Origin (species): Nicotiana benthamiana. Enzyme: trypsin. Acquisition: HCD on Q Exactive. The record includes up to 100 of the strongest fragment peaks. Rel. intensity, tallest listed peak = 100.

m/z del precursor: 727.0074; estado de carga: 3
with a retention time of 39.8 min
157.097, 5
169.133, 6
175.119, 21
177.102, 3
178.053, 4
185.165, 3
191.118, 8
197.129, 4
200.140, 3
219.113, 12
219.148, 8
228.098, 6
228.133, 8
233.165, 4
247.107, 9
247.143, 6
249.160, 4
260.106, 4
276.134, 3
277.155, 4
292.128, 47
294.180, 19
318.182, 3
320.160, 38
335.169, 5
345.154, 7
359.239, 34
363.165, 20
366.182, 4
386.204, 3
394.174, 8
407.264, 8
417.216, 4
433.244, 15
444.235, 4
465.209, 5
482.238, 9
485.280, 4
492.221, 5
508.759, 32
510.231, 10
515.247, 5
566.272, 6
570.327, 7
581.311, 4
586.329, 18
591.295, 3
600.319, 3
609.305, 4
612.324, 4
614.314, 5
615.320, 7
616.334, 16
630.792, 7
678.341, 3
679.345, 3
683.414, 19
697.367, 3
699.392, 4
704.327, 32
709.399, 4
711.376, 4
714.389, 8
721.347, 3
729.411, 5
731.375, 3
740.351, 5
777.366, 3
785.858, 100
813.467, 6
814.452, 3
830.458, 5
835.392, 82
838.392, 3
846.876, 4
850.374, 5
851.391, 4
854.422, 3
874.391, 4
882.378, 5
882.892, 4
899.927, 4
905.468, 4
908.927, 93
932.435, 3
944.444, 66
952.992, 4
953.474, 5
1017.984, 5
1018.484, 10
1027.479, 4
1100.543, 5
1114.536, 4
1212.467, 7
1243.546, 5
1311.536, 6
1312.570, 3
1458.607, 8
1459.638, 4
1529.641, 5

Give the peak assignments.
{"175.119": "y1", "359.239": "y3", "616.334": "y6", "444.235": "y8^2", "508.759": "y9^2", "566.272": "y10^2", "630.792": "y11^2", "704.327": "y12^2", "785.858": "y13^2", "835.392": "y14^2", "908.927": "y15^2", "944.444": "y16^2", "1017.984": "y17^2", "292.128": "b3", "363.165": "b4", "510.231": "b5", "609.305": "b6", "1243.546": "y11-17", "899.927": "y15-18^2", "345.154": "b4-18", "492.221": "b5-18", "591.295": "b6-18", "335.169": "a4", "482.238": "a5", "581.311": "a6", "191.118": "internal FA-28", "219.113": "internal FA", "219.148": "internal FV-28", "247.143": "internal FV", "276.134": "internal GFA", "318.182": "internal AFV", "366.182": "internal FAF", "1018.484": "y17^2+i"}

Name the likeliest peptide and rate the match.
SGFAFVYFEDERDAADAIR
How sure: 99%
Other possibilities: none

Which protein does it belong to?
Serine/arginine-rich splicing factor RS31 isoform X1 (LOC104231715, A0A1U7X078, Nicotiana sylvestris), residues 35 to 53; number of other genes with the same peptide: 1.

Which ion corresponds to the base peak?
Peak at m/z 785.858, assigned y13^2: the last 13 residues (YFEDERDAADAIR), charge 2+.